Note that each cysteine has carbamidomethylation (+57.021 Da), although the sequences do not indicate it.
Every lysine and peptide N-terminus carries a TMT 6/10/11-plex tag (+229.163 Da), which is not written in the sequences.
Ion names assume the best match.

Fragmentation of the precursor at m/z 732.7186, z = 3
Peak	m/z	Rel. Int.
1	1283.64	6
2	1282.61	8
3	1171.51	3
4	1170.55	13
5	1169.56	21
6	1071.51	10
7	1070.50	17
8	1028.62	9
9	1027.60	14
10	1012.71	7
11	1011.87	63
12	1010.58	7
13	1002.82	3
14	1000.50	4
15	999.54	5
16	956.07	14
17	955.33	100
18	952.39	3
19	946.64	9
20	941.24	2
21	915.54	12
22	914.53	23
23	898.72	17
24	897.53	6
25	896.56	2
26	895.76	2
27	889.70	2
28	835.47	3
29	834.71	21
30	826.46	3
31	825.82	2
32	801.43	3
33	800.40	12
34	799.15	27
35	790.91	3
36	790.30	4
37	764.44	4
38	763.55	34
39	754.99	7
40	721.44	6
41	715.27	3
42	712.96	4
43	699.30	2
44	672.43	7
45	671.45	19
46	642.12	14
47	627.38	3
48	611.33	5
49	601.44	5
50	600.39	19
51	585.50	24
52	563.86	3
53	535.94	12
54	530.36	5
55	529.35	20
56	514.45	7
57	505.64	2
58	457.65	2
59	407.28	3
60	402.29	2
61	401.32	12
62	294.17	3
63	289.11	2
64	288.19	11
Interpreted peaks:
| m/z | ion |
|---|---|
| 288.19 | y2 +IR |
| 699.30 | y6 |
| 1027.60 | y9 +TAR |
| 514.45 | y9²⁺ |
| 563.86 | y10²⁺ +V |
| 790.91 | y16²⁺ |
| 800.40 | b5 |
| 999.54 | b8 +AGA |
| 1070.50 | b9 +A |
| 535.94 | b9²⁺ |
| 1169.56 | b10 +V |
| 585.50 | b10²⁺ |
| 671.45 | b12²⁺ +TA |
| 826.46 | b15²⁺ +RPG |
| 955.33 | b17²⁺ +QE |
| 1011.87 | b18²⁺ +I |
| 1010.58 | y9-NH3 |
| 801.43 | b5 13C |
| 1000.50 | b8 13C |
| 1028.62 | y9 13C |
| 1071.51 | b9 13C |
| 1170.55 | b10 13C |
Match: CEPPSAGAAVTARPGQEIR
How sure: near certain, 99%
PTMs: only the fixed ones
Elemental formula: C89[13C]4H155N28[15N]O30S
Calculated monoisotopic mass: 2195.1320 Da
Explained intensity: 51%
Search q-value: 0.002
From protein: Endoplasmic reticulum junction formation protein lunapark (LNPK, Q9C0E8)
Residues: 149-167
Protein's organism: Homo sapiens
Precursor neutral mass: 2195.134 Da
Cleavage: one end was not made by the enzyme
Residues whose order the peaks leave open: C1-P3, P4-S5, A6-A8, T11-A12, P14-G15, Q16-E17

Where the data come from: Source organism: Homo sapiens. Recorded for this sample: fraction: 5. Peptides were generated by digestion with trypsin. These are CID spectra acquired on Orbitrap Fusion Lumos. MS2 resolution: low (0.5 m/z tolerance).